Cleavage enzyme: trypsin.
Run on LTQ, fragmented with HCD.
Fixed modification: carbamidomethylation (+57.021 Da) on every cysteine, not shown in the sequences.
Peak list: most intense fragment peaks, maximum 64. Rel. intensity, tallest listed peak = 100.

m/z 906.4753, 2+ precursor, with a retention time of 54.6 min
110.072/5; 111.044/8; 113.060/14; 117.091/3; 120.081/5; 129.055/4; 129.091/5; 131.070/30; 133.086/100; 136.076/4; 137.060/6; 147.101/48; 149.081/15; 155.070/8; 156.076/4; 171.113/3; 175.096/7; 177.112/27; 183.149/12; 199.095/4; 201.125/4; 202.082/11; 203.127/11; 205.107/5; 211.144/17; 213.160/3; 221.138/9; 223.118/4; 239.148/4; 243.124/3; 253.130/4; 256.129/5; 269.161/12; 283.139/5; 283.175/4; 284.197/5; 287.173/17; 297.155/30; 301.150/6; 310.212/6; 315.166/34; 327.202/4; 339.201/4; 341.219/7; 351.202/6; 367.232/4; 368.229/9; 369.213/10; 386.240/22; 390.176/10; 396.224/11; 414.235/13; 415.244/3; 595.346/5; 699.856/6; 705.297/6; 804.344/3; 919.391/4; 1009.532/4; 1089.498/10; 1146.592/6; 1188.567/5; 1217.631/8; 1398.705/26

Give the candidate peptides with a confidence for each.
1. GGSLVPLVGIDVWEHAY [0.99]

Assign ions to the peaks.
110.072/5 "immonium H"; 111.044/8 "?"; 113.060/14 "?"; 117.091/3 "?"; 120.081/5 "?"; 129.055/4 "?"; 129.091/5 "?"; 131.070/30 "?"; 133.086/100 "?"; 136.076/4 "immonium Y"; 137.060/6 "?"; 147.101/48 "?"; 149.081/15 "?"; 155.070/8 "?"; 156.076/4 "?"; 171.113/3 "?"; 175.096/7 "?"; 177.112/27 "?"; 183.149/12 "?"; 199.095/4 "?"; 201.125/4 "?"; 202.082/11 "b3"; 203.127/11 "?"; 205.107/5 "?"; 211.144/17 "?"; 213.160/3 "?"; 221.138/9 "?"; 223.118/4 "?"; 239.148/4 "?"; 243.124/3 "?"; 253.130/4 "?"; 256.129/5 "?"; 269.161/12 "?"; 283.139/5 "?"; 283.175/4 "?"; 284.197/5 "?"; 287.173/17 "a4"; 297.155/30 "b4-H2O"; 301.150/6 "?"; 310.212/6 "int LVP"; 315.166/34 "b4"; 327.202/4 "?"; 339.201/4 "?"; 341.219/7 "?"; 351.202/6 "?"; 367.232/4 "int PLVG"; 368.229/9 "?"; 369.213/10 "?"; 386.240/22 "a5"; 390.176/10 "y3"; 396.224/11 "b5-H2O"; 414.235/13 "b5"; 415.244/3 "?"; 595.346/5 "int PLVGID"; 699.856/6 "y12 2+"; 705.297/6 "y5"; 804.344/3 "?"; 919.391/4 "y7"; 1009.532/4 "?"; 1089.498/10 "y9"; 1146.592/6 "?"; 1188.567/5 "y10"; 1217.631/8 "?"; 1398.705/26 "y12"

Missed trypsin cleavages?
None present.